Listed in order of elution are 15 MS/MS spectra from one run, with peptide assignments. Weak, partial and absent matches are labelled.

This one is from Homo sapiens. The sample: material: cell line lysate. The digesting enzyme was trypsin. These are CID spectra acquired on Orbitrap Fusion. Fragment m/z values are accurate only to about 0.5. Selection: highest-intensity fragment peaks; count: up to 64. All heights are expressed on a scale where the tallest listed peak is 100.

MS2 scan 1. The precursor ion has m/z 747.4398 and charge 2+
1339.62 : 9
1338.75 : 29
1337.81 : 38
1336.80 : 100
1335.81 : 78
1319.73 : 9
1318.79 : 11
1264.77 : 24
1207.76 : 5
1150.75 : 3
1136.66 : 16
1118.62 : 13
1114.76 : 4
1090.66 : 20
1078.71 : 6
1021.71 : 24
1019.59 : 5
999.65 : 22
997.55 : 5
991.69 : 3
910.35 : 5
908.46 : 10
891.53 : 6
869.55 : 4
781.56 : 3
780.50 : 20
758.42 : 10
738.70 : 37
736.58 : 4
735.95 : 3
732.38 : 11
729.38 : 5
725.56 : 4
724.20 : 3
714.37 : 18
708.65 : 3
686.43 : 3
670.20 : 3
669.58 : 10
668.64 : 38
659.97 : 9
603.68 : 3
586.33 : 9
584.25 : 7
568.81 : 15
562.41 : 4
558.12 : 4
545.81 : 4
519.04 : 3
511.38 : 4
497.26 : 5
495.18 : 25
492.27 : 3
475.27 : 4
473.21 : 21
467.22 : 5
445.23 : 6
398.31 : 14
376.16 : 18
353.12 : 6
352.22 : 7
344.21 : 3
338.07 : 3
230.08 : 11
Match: no reliable match
Observed mass: 1492.865 Da

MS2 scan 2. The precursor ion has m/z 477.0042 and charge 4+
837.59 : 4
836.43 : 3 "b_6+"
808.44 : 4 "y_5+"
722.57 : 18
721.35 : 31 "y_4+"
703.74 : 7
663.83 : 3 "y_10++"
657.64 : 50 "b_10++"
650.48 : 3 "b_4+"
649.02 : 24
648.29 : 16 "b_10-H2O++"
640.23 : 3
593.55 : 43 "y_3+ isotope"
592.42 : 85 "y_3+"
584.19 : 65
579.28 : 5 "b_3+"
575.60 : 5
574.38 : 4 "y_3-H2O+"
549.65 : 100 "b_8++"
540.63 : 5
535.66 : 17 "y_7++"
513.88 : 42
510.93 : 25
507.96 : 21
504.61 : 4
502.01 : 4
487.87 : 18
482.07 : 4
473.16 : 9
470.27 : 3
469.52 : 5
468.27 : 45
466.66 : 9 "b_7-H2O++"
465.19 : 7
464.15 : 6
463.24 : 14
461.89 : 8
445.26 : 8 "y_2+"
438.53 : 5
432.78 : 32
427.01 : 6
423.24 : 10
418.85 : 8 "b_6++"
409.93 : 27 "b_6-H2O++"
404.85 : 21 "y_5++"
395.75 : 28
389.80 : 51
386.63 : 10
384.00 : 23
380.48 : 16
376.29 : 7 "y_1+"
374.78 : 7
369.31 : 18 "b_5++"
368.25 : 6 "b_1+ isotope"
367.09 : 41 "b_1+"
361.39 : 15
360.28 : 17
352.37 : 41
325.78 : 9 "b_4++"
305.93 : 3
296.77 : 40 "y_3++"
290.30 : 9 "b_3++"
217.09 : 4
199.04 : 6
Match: [+229.1629]-HPDASVNFSEFS[-18.0106]K[+229.1629] (0.80)
Observed mass: 1903.988 Da

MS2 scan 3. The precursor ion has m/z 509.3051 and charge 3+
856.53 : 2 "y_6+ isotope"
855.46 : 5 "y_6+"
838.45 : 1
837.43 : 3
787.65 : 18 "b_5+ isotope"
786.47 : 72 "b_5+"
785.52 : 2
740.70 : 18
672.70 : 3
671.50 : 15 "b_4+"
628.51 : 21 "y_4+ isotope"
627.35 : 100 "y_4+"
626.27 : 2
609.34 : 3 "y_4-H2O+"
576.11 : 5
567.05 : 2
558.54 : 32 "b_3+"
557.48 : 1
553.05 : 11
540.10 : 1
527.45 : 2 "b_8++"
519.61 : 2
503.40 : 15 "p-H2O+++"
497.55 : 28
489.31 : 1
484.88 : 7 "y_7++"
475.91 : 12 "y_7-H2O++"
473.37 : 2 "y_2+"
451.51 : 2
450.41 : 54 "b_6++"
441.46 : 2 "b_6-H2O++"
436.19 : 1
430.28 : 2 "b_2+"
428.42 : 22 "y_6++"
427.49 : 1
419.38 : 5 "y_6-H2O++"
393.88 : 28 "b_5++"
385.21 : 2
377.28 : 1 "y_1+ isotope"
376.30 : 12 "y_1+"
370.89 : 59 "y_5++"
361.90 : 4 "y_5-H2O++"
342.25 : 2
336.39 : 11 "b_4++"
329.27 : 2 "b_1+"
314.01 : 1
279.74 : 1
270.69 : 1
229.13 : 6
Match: [+229.1629]-VTQLDLD[-18.0106]GPK[+229.1629] (0.90)
PTMs: a TMT 6/10/11-plex tag on the N-terminus, dehydration on D7 and a TMT 6/10/11-plex tag on K10
Elemental formula: C63[13C]8H118N14[15N]2O20
Share of listed intensity explained: 84%
Taxon: Homo sapiens
Observed mass: 1524.893 Da
Residues the ladder does not order: D7-G8

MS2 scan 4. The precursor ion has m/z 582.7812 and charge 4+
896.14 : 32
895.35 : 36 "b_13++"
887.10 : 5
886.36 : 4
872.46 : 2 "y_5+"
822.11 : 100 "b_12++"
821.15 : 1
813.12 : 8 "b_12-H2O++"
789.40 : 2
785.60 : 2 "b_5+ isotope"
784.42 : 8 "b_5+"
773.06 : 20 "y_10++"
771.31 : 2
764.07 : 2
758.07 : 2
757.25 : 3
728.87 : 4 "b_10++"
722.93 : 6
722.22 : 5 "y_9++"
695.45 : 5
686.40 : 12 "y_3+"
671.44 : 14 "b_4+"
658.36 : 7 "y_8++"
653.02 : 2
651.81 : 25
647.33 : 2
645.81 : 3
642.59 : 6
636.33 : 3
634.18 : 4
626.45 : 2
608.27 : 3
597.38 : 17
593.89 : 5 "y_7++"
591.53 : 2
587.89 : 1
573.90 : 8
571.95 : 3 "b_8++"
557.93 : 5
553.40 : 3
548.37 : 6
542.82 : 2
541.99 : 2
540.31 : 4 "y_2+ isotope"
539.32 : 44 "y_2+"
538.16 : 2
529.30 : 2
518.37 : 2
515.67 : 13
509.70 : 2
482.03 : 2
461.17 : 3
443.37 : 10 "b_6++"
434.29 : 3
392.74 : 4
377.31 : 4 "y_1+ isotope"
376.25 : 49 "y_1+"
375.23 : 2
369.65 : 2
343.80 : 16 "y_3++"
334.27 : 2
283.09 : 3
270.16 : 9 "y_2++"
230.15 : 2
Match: [+229.1629]-NPDDITQEEYGEFYK[+229.1629] + a sodium ion in place of a proton (+21.982 Da) (site open) (0.90)
Taxon: Homo sapiens
Observed mass: 2327.096 Da

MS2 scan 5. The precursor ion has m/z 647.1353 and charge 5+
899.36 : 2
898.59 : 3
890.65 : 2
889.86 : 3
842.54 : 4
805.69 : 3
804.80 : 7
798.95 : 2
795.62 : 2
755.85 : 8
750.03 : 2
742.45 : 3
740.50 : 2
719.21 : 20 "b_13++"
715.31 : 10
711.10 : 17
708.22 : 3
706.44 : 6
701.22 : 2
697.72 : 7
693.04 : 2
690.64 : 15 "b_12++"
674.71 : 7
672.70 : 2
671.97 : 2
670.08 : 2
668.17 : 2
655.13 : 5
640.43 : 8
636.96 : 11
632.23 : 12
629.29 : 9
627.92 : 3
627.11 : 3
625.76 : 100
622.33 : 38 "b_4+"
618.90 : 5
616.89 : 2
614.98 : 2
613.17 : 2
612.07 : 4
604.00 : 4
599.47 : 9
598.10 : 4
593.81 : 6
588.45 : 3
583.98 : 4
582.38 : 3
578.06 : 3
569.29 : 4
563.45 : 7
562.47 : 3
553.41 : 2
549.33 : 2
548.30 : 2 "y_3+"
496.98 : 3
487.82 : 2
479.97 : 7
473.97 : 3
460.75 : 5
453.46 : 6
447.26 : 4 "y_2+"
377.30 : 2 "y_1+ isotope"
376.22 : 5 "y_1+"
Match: [+229.1629]-HTGPGILSMANAGPNTNGS[-18.0106]QFFIC[+57.0215]TAK[+229.1629] (0.30) / [+229.1629]-HTGPGILSMANAGPNTNGSQFFIC[+57.0215]T[-18.0106]AK[+229.1629] (0.25) / [+229.1629]-HTGPGILSMANAGPNT[-18.0106]NGSQFFIC[+57.0215]TAK[+229.1629] (0.20)
Observed mass: 3230.640 Da

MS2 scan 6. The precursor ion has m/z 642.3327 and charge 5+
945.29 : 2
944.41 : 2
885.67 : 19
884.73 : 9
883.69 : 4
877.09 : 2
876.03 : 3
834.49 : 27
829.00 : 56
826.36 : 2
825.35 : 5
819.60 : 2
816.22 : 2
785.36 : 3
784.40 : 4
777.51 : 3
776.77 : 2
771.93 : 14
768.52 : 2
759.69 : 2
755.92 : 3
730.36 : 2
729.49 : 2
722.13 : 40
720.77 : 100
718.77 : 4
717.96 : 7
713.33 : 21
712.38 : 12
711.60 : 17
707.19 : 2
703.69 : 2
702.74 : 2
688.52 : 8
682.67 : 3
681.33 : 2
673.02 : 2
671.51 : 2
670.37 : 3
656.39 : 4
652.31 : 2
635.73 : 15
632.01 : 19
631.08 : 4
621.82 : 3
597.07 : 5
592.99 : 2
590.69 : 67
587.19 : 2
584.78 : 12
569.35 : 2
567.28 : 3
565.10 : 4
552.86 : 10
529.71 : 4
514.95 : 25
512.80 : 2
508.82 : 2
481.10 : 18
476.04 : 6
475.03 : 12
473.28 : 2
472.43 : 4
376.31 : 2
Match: unassigned
Observed mass: 3206.627 Da

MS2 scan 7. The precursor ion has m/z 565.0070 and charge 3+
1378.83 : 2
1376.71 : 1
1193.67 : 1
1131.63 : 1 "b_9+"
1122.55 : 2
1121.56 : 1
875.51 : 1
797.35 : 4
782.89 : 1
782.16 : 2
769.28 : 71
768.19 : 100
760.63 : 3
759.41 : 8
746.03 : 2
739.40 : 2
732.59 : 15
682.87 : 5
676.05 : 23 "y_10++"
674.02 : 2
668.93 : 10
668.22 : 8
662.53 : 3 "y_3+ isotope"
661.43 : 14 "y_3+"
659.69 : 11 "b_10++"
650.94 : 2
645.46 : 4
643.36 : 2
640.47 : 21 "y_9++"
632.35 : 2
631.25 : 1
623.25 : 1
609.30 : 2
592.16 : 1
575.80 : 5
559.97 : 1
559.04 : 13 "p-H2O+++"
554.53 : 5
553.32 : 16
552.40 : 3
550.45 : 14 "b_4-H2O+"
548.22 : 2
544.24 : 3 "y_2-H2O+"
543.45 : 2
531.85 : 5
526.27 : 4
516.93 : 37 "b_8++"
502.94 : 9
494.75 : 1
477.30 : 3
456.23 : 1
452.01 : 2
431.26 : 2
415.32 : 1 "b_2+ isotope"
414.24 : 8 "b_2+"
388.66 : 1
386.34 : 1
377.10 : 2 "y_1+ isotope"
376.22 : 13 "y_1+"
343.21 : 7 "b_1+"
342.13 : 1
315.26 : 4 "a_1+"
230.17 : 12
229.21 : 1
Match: [+229.1629]-LAPGTIVEVWK[+229.1629] plus a sodium ion in place of a proton (+21.982 Da), site not determined (0.90)
Taxon: Homo sapiens
Observed mass: 1691.999 Da

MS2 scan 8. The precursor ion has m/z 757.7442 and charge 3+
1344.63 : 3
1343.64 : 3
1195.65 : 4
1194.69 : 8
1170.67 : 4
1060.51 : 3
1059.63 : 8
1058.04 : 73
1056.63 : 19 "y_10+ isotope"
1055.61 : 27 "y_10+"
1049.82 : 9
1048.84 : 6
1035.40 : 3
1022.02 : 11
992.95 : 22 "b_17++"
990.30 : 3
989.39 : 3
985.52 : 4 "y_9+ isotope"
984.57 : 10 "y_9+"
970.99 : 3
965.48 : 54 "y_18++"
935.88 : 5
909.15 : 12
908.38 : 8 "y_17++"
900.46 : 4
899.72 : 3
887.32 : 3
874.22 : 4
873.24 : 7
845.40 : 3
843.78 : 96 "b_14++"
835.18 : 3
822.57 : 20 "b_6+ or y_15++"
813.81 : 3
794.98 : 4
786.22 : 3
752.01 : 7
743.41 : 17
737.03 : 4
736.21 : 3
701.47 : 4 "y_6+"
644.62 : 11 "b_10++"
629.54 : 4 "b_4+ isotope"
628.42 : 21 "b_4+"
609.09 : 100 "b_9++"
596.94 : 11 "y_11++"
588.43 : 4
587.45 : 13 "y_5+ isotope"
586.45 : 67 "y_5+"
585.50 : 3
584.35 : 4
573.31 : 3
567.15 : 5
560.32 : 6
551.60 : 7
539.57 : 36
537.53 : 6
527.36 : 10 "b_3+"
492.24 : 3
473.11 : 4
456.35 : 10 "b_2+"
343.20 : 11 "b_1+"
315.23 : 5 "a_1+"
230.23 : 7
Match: [+229.1629]-ILATPPQEDAPSVDIANIR plus a sodium ion in place of a proton (+21.982 Da), site not determined (0.90)
Taxon: Homo sapiens
Observed mass: 2270.211 Da

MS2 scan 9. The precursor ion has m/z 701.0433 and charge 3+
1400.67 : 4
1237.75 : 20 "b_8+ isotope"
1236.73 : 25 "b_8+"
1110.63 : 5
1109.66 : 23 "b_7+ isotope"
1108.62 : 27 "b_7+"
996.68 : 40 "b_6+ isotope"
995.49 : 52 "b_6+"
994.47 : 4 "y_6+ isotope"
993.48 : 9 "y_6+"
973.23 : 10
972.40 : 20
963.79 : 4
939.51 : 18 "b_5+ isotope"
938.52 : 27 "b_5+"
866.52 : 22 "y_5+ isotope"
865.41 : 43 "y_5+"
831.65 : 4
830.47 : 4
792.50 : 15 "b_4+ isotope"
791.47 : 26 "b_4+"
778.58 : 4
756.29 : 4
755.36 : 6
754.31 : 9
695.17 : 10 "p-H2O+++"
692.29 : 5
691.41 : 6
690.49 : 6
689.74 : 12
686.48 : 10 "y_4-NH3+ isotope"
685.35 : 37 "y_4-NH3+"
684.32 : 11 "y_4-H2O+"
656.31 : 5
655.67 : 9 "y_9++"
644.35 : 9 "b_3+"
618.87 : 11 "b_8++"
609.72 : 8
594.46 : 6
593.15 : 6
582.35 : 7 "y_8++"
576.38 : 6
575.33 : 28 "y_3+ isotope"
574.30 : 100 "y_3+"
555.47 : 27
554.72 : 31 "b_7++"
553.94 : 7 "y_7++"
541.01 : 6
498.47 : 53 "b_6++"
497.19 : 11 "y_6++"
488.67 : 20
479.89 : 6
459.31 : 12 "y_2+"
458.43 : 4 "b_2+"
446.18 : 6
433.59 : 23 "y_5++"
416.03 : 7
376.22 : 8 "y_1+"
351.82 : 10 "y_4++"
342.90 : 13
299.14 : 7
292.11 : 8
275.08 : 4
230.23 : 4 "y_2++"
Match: [+229.1629]-EVWFFGLQYQDT[-18.0106]K[+229.1629] (0.80) / [+229.1629]-EVWFFGLQYQD[-18.0106]TK[+229.1629] (0.10)
Taxon: Homo sapiens
Observed mass: 2100.108 Da

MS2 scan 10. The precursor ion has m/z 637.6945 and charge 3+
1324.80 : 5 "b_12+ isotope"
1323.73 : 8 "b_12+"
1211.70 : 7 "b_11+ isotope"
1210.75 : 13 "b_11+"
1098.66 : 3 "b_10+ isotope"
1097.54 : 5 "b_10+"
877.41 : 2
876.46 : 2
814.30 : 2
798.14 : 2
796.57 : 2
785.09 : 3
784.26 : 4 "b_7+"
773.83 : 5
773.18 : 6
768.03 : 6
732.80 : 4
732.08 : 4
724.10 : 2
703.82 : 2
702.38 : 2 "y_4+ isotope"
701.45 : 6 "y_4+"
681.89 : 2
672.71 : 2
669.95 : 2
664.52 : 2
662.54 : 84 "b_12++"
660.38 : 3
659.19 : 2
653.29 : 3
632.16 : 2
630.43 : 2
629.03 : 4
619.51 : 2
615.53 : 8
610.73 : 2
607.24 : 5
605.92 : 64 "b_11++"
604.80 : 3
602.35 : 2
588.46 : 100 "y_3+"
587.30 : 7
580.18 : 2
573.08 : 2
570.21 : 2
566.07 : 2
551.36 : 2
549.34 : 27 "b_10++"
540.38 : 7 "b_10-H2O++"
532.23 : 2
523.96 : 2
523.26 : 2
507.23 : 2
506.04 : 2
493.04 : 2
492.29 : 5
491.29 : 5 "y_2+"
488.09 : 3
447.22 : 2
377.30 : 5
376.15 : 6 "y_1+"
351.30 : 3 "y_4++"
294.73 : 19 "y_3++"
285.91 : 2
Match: DPPDPYVSLLLLPDK[+229.1629] (0.90)
PTMs: a TMT 6/10/11-plex tag on K15
Elemental formula: C87[13C]4H144N17[15N]O26
Share of listed intensity explained: 74%
Taxon: Homo sapiens
Observed mass: 1910.062 Da
Residues the ladder does not order: D1-V7, S8-L10

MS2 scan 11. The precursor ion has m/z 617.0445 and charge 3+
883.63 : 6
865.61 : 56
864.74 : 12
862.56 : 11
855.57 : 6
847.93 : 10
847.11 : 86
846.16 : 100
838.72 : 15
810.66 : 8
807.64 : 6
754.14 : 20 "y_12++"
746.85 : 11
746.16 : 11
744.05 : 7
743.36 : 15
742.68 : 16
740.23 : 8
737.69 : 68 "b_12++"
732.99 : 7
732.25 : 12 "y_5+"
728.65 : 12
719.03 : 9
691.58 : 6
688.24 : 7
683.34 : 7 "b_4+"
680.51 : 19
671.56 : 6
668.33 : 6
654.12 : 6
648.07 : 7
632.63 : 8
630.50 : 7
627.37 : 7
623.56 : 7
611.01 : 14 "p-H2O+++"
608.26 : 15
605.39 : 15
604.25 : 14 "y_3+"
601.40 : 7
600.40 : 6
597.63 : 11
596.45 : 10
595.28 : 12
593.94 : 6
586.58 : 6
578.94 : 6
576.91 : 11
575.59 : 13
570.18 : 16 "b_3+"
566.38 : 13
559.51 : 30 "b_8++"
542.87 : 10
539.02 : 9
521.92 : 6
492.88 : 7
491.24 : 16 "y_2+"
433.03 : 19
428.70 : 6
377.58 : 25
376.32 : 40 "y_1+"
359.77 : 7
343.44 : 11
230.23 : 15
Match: [+229.1629]-LNIIIVAEGAIDK[+229.1629], carrying a sodium ion in place of a proton (+21.982 Da) at an undetermined site (0.90)
Taxon: Homo sapiens
Observed mass: 1848.112 Da

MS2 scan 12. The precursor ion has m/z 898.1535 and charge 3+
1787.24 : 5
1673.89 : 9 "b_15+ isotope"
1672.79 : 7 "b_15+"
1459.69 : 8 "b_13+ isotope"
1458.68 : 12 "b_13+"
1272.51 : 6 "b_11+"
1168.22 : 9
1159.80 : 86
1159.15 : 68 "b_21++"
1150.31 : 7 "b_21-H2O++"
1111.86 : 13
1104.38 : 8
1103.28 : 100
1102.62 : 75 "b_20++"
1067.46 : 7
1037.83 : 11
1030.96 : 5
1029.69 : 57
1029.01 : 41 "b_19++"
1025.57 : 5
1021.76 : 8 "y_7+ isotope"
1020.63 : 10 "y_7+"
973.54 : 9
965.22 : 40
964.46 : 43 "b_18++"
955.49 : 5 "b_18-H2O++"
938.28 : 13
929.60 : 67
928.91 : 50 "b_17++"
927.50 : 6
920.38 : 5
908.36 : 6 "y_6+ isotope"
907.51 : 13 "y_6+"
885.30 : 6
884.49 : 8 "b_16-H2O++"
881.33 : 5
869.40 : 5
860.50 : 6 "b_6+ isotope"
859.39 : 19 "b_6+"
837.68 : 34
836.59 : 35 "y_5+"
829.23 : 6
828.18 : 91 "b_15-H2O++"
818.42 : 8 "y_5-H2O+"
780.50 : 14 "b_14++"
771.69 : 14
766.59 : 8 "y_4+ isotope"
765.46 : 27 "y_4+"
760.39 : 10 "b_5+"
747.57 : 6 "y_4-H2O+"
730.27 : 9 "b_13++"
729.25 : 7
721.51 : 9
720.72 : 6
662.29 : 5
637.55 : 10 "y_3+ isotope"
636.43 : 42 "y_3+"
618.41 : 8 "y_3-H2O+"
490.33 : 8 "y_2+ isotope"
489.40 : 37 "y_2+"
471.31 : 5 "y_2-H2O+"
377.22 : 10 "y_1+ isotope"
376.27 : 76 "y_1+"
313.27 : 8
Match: [+229.1629]-SQDAEVGDGTT[-18.0106]SVTLLAAEFLK[+229.1629] (0.25) / [+229.1629]-SQDAEVGDGT[-18.0106]TSVTLLAAEFLK[+229.1629] (0.25) / [+229.1629]-SQDAEVGD[-18.0106]GTTSVTLLAAEFLK[+229.1629] (0.15) / [+229.1629]-SQDAEVGDGTTS[-18.0106]VTLLAAEFLK[+229.1629] (0.15)
Observed mass: 2691.439 Da

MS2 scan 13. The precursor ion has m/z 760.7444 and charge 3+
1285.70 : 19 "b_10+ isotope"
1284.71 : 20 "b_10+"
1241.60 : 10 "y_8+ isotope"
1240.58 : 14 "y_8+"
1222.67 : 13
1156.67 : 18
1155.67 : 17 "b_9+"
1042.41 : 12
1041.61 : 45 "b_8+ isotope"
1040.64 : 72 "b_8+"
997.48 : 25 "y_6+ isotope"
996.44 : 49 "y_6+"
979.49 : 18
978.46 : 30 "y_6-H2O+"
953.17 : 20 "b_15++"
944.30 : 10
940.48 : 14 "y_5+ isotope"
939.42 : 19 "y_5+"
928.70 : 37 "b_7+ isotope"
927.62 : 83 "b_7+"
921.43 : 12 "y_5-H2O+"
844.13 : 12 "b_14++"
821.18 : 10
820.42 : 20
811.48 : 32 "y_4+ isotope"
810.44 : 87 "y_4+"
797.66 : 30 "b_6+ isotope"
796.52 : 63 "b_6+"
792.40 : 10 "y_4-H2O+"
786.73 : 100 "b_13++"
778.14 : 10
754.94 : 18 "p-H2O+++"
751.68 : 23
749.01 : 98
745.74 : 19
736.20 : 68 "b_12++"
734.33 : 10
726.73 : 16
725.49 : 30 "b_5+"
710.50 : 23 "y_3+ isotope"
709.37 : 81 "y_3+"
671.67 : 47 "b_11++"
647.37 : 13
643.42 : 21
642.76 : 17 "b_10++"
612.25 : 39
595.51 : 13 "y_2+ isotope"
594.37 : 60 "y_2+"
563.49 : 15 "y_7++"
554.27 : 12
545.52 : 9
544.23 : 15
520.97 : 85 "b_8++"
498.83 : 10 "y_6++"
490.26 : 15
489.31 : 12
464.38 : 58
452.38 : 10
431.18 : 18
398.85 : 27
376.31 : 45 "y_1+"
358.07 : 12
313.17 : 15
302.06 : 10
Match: [+229.1629]-VLGILAMIDEGETDW[+31.9898]K[+229.1629] (0.90)
PTMs: a TMT 6/10/11-plex tag on the N-terminus, dioxidation on W15 and a TMT 6/10/11-plex tag on K16
Elemental formula: C96[13C]8H168N20[15N]2O32S
Share of listed intensity explained: 70%
Taxon: Homo sapiens
Observed mass: 2279.211 Da
Residues the ladder does not order: V1-L5

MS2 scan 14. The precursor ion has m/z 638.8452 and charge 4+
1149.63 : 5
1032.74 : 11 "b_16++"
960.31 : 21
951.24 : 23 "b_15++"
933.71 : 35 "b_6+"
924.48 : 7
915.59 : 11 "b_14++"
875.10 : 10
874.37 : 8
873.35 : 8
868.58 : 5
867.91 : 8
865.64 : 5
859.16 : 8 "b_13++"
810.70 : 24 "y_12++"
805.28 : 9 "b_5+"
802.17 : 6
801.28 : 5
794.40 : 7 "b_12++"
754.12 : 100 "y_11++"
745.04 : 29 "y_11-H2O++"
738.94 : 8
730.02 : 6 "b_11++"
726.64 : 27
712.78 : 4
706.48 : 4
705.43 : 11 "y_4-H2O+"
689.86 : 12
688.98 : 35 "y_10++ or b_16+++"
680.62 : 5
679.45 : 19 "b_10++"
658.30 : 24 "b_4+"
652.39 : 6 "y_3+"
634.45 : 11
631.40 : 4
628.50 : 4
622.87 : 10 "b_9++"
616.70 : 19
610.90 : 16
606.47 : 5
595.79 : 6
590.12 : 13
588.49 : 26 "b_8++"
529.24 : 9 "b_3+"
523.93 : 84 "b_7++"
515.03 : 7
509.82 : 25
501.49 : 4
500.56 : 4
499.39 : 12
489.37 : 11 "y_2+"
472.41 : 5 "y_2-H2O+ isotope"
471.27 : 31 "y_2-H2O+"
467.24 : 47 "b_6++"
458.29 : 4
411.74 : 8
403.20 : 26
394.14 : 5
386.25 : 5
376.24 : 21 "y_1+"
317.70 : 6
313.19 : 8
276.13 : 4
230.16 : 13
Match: [+229.1629]-ADLEM[+15.9949]QIES[-18.0106]LTEELAYLK[+229.1629] (0.70) / [+229.1629]-ADLEM[+15.9949]QIE[-18.0106]SLTEELAYLK[+229.1629] (0.10) / [+229.1629]-ADLEM[+15.9949]QIESLT[-18.0106]EELAYLK[+229.1629] (0.05)
Taxon: Homo sapiens
Observed mass: 2551.352 Da

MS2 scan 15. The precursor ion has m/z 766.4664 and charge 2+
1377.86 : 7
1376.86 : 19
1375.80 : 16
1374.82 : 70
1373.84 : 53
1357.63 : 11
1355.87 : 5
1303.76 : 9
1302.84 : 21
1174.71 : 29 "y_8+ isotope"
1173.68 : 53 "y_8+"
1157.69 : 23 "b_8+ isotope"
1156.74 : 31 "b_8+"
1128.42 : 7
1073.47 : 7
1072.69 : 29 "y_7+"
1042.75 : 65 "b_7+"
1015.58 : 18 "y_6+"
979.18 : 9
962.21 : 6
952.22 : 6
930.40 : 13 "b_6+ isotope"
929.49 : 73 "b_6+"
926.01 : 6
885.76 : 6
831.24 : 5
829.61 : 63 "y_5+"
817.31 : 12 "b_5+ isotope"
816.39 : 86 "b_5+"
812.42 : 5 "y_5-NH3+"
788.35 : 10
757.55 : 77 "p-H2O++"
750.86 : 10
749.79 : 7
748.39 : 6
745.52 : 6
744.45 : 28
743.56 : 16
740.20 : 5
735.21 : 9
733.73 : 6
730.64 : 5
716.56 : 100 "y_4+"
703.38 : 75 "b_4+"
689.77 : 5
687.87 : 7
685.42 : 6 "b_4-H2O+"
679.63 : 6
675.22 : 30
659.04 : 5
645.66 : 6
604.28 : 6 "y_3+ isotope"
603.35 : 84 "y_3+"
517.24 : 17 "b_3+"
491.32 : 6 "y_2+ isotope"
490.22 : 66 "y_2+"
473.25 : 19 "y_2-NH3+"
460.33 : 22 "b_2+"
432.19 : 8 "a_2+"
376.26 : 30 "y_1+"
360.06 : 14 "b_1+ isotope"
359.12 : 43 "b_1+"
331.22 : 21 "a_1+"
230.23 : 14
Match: [+229.1629]-ETGWLLLNK[+229.1629] (0.99)
PTMs: a TMT 6/10/11-plex tag on the N-terminus and a TMT 6/10/11-plex tag on K9
Elemental formula: C66[13C]8H120N14[15N]2O18
Share of listed intensity explained: 71%
Taxon: Homo sapiens
Observed mass: 1530.918 Da
Residues the ladder does not order: none